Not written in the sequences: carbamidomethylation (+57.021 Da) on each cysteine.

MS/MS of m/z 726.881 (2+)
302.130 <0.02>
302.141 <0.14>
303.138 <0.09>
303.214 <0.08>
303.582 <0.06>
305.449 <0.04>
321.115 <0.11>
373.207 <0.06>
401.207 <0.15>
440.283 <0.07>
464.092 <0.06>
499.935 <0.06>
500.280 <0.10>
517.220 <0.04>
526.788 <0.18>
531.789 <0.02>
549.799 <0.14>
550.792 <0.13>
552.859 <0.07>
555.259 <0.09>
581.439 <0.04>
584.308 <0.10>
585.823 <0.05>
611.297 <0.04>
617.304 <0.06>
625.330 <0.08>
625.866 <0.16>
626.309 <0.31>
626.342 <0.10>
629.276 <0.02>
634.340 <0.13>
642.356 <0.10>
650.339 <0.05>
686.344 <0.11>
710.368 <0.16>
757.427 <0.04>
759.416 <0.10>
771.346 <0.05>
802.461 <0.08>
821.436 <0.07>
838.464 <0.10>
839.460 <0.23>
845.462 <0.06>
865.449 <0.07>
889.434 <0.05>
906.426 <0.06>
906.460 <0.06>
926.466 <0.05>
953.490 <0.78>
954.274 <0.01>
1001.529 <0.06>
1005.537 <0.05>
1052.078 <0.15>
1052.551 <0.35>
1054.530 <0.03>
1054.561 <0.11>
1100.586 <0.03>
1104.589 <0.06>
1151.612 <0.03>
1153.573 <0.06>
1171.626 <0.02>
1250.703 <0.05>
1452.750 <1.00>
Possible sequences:
1. SDVVVDLVCYRK [0.99]
Modified residues: only the fixed ones | Molecular formula: C63H105N17O20S | Cleavages seen: 7 of 11 | Organism: Chlamydomonas reinhardtii | Order not shown by the fragments: S1-D2, L7-V8, C9-Y10, R11-K12
Fragment matches:
mz,ion
303.21,y2
626.31,y4
838.46,y6
953.49,y7
1052.55,y8
526.79,y8++
1151.61,y9
1250.70,y10
302.13,b3
401.21,b4
500.28,b5
821.44,y6-NH3
710.37,b7-H2O
373.21,a4
1452.75,prec

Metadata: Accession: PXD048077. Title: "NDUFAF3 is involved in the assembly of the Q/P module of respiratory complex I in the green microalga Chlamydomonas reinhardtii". The specimen is from Chlamydomonas reinhardtii. Purified mitochondria lysed in DDM/Triton buffer; FLAG or Protein G (anti-TYKY) immunoprecipitation; eluates reduced, alkylated, trypsin digested; nanoElute 2 on Aurora C18 column, 70 min gradient, TIMS-TOF Pro 2, DDA. Experimental condition: material: purified mitochondria; extract: immunoprecipitation eluate. Proteolysis: trypsin. The mass spectrometer was Q Exactive.